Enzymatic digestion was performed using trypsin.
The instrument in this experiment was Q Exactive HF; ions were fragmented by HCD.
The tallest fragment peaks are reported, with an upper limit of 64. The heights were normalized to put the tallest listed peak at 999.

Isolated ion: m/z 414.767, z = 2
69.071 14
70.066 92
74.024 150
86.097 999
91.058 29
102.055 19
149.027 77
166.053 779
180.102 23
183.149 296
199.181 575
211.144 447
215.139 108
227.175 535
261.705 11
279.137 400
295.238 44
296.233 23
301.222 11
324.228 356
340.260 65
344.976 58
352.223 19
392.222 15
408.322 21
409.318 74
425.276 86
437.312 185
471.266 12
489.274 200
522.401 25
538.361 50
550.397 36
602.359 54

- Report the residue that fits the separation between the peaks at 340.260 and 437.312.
  The separation is 97.052, consistent with proline (P) at residue mass 97.053.

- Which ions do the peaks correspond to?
  imm. L/I 86.097
y1 166.053
a2 199.181
b2 227.175
int(IP) 211.144
y2 279.137
int(LIP) 324.228
int(IP-CO) 183.149
y4 489.274
b4 437.312
y2-CH4SO 215.139
imm. P 70.066
y4-CH4SO 425.276
a4 409.318
b3 340.260
y5 602.359
y5-CH4SO 538.361
b5 550.397
a5 522.401
y1-CH4SO 102.055
y3 392.222
y4-H2O 471.266

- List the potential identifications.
  LLIPILM[+15.9949] (secure)

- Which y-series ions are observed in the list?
  y1, y2, y3, y4 and y5.

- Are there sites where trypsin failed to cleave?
  None.

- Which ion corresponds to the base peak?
  The peak at m/z 86.097 is assigned to imm. L/I, which represents the immonium ion of leucine or isoleucine.

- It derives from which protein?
  TonB-dependent receptor (PBR_1563, D8DTX7), residues 750 to 756.